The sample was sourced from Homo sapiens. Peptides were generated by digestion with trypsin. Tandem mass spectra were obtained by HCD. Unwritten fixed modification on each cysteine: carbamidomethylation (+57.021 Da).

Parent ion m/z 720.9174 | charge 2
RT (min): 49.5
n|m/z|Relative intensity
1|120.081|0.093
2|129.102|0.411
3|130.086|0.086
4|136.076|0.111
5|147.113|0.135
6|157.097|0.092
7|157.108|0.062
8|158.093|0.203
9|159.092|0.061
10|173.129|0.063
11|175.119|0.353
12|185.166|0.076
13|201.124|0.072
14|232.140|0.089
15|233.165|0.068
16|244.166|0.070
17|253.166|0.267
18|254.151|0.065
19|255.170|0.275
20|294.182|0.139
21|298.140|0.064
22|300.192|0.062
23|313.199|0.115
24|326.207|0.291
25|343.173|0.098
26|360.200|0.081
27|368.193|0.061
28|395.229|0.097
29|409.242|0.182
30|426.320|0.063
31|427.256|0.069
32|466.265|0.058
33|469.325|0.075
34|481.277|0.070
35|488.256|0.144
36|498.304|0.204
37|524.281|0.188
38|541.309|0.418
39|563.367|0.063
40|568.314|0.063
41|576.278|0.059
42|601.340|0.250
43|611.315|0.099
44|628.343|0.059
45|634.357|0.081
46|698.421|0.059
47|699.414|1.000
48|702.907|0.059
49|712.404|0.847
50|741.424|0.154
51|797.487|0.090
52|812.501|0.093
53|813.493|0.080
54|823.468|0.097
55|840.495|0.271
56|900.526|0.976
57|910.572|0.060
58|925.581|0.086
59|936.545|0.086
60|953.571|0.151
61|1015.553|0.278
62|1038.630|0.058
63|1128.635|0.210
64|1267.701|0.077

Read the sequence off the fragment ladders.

The precursor m/z of 720.9174 at charge 2+ translates to a neutral mass of 1439.820 Da.

y series (read from the C-terminus; start 19.018, water plus a proton):
y1 175.119: +156.101 = R
y2 232.140: +57.021 = G
y3 360.200: +128.060 = Q
y4 488.256: +128.056 = Q
y5 601.340: +113.084 = L/I
y7 813.493: +212.153 = maybe L/I + V; order not shown
y8 900.526: +87.033 = S
y9 1015.553: +115.027 = D
y10 1128.635: +113.082 = L/I
MH+ - last y ion: 312.19 = possibly R + R

Start at 1.007 (a proton) and follow the b series from the N-terminus:
b? 157.097: +156.090 = maybe R, or G + V; order not shown
b? 313.199: +156.102 = R
b? 541.309: +228.110 = maybe D + L/I, or E + V, or M + P; order not shown
b? 628.343: +87.034 = S
b? 741.424: +113.081 = L/I
b? 840.495: +99.071 = V
b? 953.571: +113.076 = L/I

Partial sequence: <156.090>RLDSLVLQQGR. Leu and Ile weigh the same, so both are written L.

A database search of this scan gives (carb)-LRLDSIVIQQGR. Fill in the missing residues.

Gap 156.090 -> (carb)-L (156.090)
Whole peptide: calculated 1439.821 Da, measured 1439.820.

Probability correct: 99%
Peak assignments: {"175.119": "y_1 +R", "232.140": "y_2 +G", "360.200": "y_3 +Q", "488.256": "y_4 +Q", "601.340": "y_5 +I", "813.493": "y_7 +IV", "900.526": "y_8 +S", "1015.553": "y_9 +D", "1128.635": "y_10 +L", "157.097": "b_1 +(carb)-L", "313.199": "b_2 +R", "541.309": "b_4 +LD", "628.343": "b_5 +S", "741.424": "b_6 +I", "840.495": "b_7 +V", "953.571": "b_8 +I", "157.108": "y_1-H2O", "158.093": "y_1-NH3", "343.173": "y_3-NH3", "1267.701": "y_11-NH3", "634.357": "y_11-NH3²⁺", "524.281": "b_4-NH3", "611.315": "b_5-NH3", "823.468": "b_7-NH3", "936.545": "b_8-NH3", "129.102": "a_1", "812.501": "a_7", "925.581": "a_8", "712.404": "precursor-NH3²⁺", "173.129": "int. SI-CO", "201.124": "int. SI", "300.192": "int. SIV"}